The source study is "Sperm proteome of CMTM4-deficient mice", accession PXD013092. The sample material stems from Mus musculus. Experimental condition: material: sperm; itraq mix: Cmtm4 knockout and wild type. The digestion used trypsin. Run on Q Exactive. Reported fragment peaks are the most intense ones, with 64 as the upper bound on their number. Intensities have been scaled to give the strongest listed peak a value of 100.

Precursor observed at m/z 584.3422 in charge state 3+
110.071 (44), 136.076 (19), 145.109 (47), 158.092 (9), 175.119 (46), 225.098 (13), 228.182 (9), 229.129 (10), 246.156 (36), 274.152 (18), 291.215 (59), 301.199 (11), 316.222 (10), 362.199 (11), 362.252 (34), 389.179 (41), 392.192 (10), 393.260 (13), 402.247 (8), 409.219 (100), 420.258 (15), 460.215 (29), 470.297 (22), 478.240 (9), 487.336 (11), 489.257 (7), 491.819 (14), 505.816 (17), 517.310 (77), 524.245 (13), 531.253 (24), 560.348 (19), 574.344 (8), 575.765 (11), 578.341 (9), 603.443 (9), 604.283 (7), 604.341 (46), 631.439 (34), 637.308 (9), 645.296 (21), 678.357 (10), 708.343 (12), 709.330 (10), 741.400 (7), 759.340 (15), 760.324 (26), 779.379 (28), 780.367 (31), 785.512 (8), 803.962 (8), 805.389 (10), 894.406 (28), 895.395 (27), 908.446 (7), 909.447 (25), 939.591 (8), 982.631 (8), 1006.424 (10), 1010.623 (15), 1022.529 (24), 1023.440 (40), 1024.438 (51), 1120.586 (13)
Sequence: [+144.1021]-TLK[+144.1021]PGPGAHSPEK[+144.1021] - 99%
Error: -3.1 ppm | Bonds covered: 9 of 12 | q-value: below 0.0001 | Protein: Ciliary microtubule associated protein 1A (Cimap1a, Q920N1) | Protein positions: 213-225 | Neutral mass: 1750.005 Da
Marked peaks:
m/z 110.071: Imm-H
m/z 145.109: tag ion
m/z 246.156: b1
m/z 291.215: y1
m/z 316.222: b3 2+
m/z 362.199: y5-H2O 2+
m/z 393.260: b5 2+
m/z 402.247: y2-H2O
m/z 420.258: y2
m/z 470.297: b7 2+
m/z 505.816: b8 2+
m/z 517.310: y3
m/z 574.344: b9 2+
m/z 578.341: precursor-H2O 3+
m/z 603.443: a3
m/z 604.341: y4
m/z 631.439: b3
m/z 741.400: y5
m/z 785.512: b5
m/z 939.591: b7
m/z 982.631: a8
m/z 1010.623: b8
m/z 1120.586: y10